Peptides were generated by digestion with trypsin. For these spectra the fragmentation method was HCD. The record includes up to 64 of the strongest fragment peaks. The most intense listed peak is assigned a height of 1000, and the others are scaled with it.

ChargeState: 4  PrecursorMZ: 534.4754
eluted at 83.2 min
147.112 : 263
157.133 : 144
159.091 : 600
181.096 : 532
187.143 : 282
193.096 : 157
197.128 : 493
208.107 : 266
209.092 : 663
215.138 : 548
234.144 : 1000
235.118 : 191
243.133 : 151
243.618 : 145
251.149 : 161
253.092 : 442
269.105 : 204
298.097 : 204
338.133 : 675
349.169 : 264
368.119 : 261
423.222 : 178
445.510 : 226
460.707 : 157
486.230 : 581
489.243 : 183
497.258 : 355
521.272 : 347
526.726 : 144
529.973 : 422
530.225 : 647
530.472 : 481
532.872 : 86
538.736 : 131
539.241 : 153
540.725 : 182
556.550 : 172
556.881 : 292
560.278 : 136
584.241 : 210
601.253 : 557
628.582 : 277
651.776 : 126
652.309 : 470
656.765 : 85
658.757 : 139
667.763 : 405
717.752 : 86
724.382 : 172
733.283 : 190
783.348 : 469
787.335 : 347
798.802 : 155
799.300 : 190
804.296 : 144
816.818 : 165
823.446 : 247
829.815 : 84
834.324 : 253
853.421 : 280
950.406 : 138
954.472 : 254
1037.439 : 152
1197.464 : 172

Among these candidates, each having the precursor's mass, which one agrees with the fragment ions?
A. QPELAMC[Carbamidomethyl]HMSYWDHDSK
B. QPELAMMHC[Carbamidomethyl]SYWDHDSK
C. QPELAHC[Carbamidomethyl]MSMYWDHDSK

The answer is B. Matches (b and y ions) = 14 for A, 17 for B and 12 for C.

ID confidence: confident, 99%
Identified fragments: 234.14 (y2), 338.13 (b3-17), 209.09 (b2-17), 530.23 (prec-17^4), 159.09 (immonium W), 486.23 (y4), 601.25 (y5), 215.14 (int. EL-28), 530.47 (prec-17^4 isotope), 652.31 (b6-18), 783.35 (b7-18), 253.09 (int. DH), 529.97 (prec-18^4), 667.76 (y10^2), 521.27 (b5-18), 787.34 (y6), 556.88 (y13^3 isotope), 208.11 (b2-18), 349.17 (y3), 147.11 (y1), 368.12 (int. DHD), 834.32 (y13^2), 445.51 (y10^3), 269.11 (int. MH), 298.10 (int. HC[Carbamidomethyl]), 799.30 (y12^2 isotope), 733.28 (y11^2), 540.73 (b9-18^2), 556.55 (y13^3), 1197.46 (y9), 816.82 (b13-17^2), 460.71 (b8-18^2), 798.80 (y12^2), 1037.44 (y8), 243.13 (int. EL), 243.62 (y4^2), 658.76 (y10-18^2), 950.41 (y7), 532.87 (y12^3)